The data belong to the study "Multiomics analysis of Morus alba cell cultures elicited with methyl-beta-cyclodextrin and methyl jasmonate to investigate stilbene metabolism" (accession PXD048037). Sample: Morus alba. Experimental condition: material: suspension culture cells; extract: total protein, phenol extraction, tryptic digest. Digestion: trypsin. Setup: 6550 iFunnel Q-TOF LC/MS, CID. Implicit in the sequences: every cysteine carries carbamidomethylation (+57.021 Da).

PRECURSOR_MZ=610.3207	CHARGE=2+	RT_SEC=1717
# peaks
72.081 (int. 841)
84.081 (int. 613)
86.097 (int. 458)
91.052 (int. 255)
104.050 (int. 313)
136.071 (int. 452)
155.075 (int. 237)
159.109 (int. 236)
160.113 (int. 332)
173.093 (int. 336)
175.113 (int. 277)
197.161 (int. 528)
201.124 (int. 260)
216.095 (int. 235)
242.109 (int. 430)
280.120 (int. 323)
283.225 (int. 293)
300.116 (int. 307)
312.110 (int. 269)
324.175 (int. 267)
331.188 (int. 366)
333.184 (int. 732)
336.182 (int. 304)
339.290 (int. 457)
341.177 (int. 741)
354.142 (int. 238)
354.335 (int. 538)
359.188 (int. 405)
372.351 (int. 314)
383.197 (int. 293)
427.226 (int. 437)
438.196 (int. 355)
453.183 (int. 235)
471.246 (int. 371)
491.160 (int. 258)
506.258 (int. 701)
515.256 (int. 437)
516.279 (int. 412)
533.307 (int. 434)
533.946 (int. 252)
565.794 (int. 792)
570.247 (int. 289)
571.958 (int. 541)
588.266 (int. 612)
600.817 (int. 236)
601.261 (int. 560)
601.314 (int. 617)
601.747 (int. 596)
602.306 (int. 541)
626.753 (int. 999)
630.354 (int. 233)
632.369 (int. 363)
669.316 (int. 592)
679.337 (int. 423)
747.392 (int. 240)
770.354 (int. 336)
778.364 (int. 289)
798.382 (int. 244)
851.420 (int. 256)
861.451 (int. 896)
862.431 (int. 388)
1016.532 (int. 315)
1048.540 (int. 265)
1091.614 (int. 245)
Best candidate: ATSVNDVSIGTR [very high, 99%]
Theoretical neutral mass: 1218.6204 Da | Explained intensity: 35% | Source protein: YTH domain-containing family protein (L484_010443, W9QXI1) | Protein positions: 614-625 | Neutral mass: 1218.627 Da | Stretches of unproven order: A1-T2, S3-V4, S8-I9, G10-R12
Interpreted peaks: immonium V = 72.081, immonium L/I = 86.097, b2 = 173.093, b3-H2O = 242.109, y3 = 333.184, b4-H2O = 341.177, b4 = 359.188, y5-NH3 = 516.279, y5 = 533.307, y11-H2O²⁺ = 565.794, b6-H2O = 570.247, b6 = 588.266, parent-H2O²⁺ = 601.314, y6 = 632.369, b7-H2O = 669.316, y7 = 747.392, y8 = 861.451